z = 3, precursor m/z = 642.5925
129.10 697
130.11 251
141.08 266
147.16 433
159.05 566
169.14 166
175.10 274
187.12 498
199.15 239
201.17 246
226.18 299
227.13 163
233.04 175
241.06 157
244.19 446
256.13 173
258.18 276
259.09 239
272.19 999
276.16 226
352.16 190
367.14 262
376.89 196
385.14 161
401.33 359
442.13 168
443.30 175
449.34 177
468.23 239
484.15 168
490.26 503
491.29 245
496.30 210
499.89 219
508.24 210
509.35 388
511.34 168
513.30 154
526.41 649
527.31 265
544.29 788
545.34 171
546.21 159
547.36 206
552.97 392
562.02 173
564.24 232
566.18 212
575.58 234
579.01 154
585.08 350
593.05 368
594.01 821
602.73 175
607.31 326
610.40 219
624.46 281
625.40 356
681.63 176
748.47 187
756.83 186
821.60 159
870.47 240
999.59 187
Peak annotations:
ion	m/z
y1 +K	147.16
y2 +P	244.19
y5 +GPK	526.41
y9	999.59
b2 +GE	187.12
y1-H2O	129.10
y2-H2O	226.18
y15-H3PO4 2+	821.60
b2-H2O	169.14
b5-H3PO4	442.13
a2	159.05
y8 or y15 2+	870.47
parent-H3PO4 3+	610.40
y5 M+1	527.31
Top hit: GEEGS[+79.9663]EEEETENGPKPK (prob. 0.80) / GEEGSEEEET[+79.9663]ENGPKPK (prob. 0.15)
Protein match: RNA polymerase-associated protein CTR9 homolog (Ctr9, Q62018); Location: 966-982

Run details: This sample is of Mus musculus origin. The measurements were made on Orbitrap Fusion Lumos. Low-resolution MS/MS; allow 0.5 m/z on fragment masses.